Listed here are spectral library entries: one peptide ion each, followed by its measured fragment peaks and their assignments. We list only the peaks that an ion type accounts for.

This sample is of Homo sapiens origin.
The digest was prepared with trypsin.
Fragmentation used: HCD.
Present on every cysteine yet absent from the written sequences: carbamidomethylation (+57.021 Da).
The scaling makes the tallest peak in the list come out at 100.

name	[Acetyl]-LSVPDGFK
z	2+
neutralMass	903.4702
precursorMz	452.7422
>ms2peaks
  peak 120.081 5 = immonium F
  peak 128.107 84 = a1
  peak 129.102 6 = y1-H2O
  peak 130.086 4 = y1-NH3
  peak 147.113 8 = y1
  peak 159.113 4 = internal-SV-CO
  peak 169.133 6 = internal-VP-CO
  peak 187.107 2 = internal-SV
  peak 197.128 4 = internal-VP
  peak 213.087 5 = internal-PD
  peak 215.139 23 = a2
  peak 225.123 36 = b2-H2O
  peak 243.134 28 = b2
  peak 270.108 11 = internal-PDG
  peak 282.146 5 = y5^2
  peak 294.181 4 = y2
  peak 324.191 6 = b3-H2O
  peak 342.200 3 = b3
  peak 351.202 19 = y3
  peak 417.177 9 = internal-PDGF
  peak 466.230 7 = y4
  peak 545.268 4 = y5-H2O
  peak 563.282 100 = y5
  peak 662.351 24 = y6
  peak 749.382 34 = y7
Estimated probability: 0.99